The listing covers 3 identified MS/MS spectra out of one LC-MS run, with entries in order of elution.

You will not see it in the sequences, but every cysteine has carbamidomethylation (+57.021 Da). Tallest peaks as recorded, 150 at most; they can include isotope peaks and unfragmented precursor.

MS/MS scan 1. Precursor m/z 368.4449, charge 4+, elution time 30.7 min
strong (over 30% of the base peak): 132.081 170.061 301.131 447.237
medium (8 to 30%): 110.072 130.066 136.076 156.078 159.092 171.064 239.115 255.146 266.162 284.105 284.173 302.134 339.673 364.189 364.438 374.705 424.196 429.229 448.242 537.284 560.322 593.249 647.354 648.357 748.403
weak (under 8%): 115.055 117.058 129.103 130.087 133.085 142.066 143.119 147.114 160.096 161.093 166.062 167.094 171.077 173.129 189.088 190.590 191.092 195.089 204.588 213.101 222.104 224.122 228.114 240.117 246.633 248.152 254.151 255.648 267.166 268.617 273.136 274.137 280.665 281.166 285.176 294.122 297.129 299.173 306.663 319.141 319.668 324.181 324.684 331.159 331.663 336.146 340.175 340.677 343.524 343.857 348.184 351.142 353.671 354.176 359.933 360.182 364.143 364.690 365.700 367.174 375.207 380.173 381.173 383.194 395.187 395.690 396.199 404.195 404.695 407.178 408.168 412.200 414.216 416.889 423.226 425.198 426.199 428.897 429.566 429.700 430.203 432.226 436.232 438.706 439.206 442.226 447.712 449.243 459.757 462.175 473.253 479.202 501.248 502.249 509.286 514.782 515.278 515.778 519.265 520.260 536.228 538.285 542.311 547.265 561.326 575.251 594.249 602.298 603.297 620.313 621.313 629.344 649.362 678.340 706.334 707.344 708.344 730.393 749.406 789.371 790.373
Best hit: WTHQGITSLYHK [very high]
Explained intensity: 47% | Order taken from the database: T2-H3, G5-I6
Peaks accounted for: y1 147.114, y2 284.173, y3 447.237, y3^2 224.122, y4 560.322, y4^2 280.665, y5 647.354, y5^2 324.181, y6 748.403, y6^2 374.705, y8^2 459.757, y11^3 428.897, b3^2 213.101, b11^3 442.226, y1-H2O 129.103, y1-NH3 130.087, y2-H2O 266.162, y3-H2O 429.229, y4-H2O 542.311, y5-H2O 629.344, y6-H2O 730.393, y6-H2O^2 365.700, y9-H2O^2 514.782, y9-NH3^2 515.278, b4-NH3 536.228, b4-NH3^2 268.617, b5-NH3 593.249, b5-NH3^2 297.129, b6-NH3 706.334, b6-NH3^2 353.671, b7-NH3^2 404.195, b8-NH3^2 447.712, p-NH3^4 364.189, internal QGI 299.173, internal THQ 367.174, internal LYH 414.216, internal THQG 424.196, internal HQGI 436.232, internal SLYH 501.248, imm(H) 110.072, imm(Y) 136.076, imm(W) 159.092, imm(W) isotope 160.096, y2-H2O isotope 267.166, y4^2 isotope 281.166, y2 isotope 285.176, y5^2 isotope 324.684, b6-NH3^2 isotope 354.176, p-NH3^4 isotope 364.438, p-NH3^4 2nd isotope 364.690, y6^2 isotope 375.207, b7-NH3^2 isotope 404.695, internal THQG isotope 425.198, internal THQG 2nd isotope 426.199, y3 isotope 448.242, y3 2nd isotope 449.243, internal SLYH isotope 502.249, y9-NH3^2 isotope 515.778, y4 isotope 561.326, b5-NH3 isotope 594.249, y5 isotope 648.357, y5 2nd isotope 649.362, b6-NH3 isotope 707.344, b6-NH3 2nd isotope 708.344, y6 isotope 749.406

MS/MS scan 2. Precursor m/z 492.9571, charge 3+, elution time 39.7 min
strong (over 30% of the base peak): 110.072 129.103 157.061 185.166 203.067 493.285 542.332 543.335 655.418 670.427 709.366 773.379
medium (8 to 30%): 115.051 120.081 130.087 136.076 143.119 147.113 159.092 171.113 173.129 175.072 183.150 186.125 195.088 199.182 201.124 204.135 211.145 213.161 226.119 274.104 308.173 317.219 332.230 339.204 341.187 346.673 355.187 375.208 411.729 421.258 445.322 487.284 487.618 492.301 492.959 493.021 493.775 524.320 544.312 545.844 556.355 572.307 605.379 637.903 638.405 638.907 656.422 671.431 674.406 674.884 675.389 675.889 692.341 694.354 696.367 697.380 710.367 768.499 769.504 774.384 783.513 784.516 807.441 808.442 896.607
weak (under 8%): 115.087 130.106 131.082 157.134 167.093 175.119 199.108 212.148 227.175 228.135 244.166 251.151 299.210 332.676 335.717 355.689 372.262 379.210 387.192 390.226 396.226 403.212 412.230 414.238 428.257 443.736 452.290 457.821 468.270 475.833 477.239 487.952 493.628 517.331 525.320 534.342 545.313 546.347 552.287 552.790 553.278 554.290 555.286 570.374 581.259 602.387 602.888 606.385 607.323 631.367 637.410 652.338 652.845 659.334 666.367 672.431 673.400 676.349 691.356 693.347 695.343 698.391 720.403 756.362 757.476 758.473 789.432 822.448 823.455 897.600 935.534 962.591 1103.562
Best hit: KSDALGHILPQLGK [very high]
Explained intensity: 44% | Order taken from the database: D3-L5, P10-Q11
Peaks accounted for: y1 147.113, y2 204.135, y3 317.219, y5 542.332, y6 655.418, y7 768.499, y9 962.591, y12^2 631.367, y13^2 674.884, b6 572.307, b7 709.366, b7^2 355.187, b8 822.448, b8^2 411.729, b9 935.534, b9^2 468.270, y1-H2O 129.103, y1-NH3 130.087, y2-H2O 186.125, y3-H2O 299.210, y4-NH3 428.257, y13-NH3^2 666.367, b2-NH3 199.108, b6-H2O 554.290, b7-H2O 691.356, b7-NH3 692.341, b7-NH3^2 346.673, b8-NH3^2 403.212, a6 544.312, p-NH3^3 487.284, p^3 492.959, internal SDA 274.104, internal LGH 308.173, internal LPQ 339.204, internal ALGH 379.210, internal SDAL 387.192, internal PQLG 396.226, internal LGHI 421.258, internal ILPQ 452.290, imm(H) 110.072, y1-H2O isotope 130.106, b7^2 isotope 355.689, b8^2 isotope 412.230, p-NH3^3 isotope 487.618, p-NH3^3 2nd isotope 487.952, y5 isotope 543.335, a6 isotope 545.313, y6 isotope 656.422, y13^2 isotope 675.389, y13^2 2nd isotope 675.889, b7-NH3 isotope 693.347, b7 isotope 710.367, y7 isotope 769.504, b8 isotope 823.455

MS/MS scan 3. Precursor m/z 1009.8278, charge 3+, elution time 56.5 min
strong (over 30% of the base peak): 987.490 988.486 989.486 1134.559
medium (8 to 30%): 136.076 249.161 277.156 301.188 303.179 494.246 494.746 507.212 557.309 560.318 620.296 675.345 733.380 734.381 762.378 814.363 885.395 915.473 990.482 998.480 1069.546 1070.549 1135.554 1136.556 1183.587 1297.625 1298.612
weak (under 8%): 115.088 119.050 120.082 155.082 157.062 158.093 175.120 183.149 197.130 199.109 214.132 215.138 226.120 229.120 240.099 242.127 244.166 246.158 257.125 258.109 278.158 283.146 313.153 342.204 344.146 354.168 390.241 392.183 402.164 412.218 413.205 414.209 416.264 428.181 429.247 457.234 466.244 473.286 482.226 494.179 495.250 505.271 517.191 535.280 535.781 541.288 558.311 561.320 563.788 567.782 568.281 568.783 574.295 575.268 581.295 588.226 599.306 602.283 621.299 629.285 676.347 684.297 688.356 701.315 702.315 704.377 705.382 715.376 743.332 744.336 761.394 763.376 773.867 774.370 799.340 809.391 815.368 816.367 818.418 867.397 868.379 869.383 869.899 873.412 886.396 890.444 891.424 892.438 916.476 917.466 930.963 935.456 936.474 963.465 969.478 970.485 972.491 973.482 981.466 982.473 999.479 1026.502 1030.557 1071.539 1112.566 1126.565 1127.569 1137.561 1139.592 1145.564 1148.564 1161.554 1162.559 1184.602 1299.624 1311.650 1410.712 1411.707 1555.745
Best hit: IYLDDLPSLDSENAALYFPQSDSGLGAR [very high]
Explained intensity: 66% | Order taken from the database: I1-Y2, P7-S8, D10-A15
Peaks accounted for: y1 175.120, y2 246.158, y3 303.179, y4 416.264, y5 473.286, y6 560.318, y7 675.345, y8 762.378, y9 890.444, y10 987.490, y10^2 494.246, y11 1134.559, y11^2 567.782, y12 1297.625, y13 1410.712, b2 277.156, b3 390.241, b4 505.271, b5 620.296, b6 733.380, b8 917.466, b9 1030.557, y1-NH3 158.093, y9-NH3 873.412, y10-H2O 969.478, b5-H2O 602.283, b6-H2O 715.376, a2 249.161, a6 705.382, internal PQ 226.120, internal LD 229.120, internal NAA 257.125, internal PQS 313.153, internal LDD 344.146, internal YLD 392.183, internal SENA 402.164, internal DLPS 413.205, internal PQSD 428.181, internal LDDL 457.234, internal YLDD 507.212, internal PSLDSE 629.285, imm(F) 120.082, imm(Y) 136.076, b2 isotope 278.158, internal DLPS isotope 414.209, y10^2 isotope 494.746, y10^2 2nd isotope 495.250, y6 isotope 561.320, y11^2 isotope 568.281, y11^2 2nd isotope 568.783, b5 isotope 621.299, y7 isotope 676.347, b6 isotope 734.381, y8 isotope 763.376, y10-H2O isotope 970.485, y10 isotope 988.486, y10 2nd isotope 989.486, y10 3rd isotope 990.482, y11 isotope 1135.554, y11 2nd isotope 1136.556, y11 3rd isotope 1137.561, y13 isotope 1411.707

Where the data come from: The material is from Homo sapiens. The experiment used HCD for fragmentation.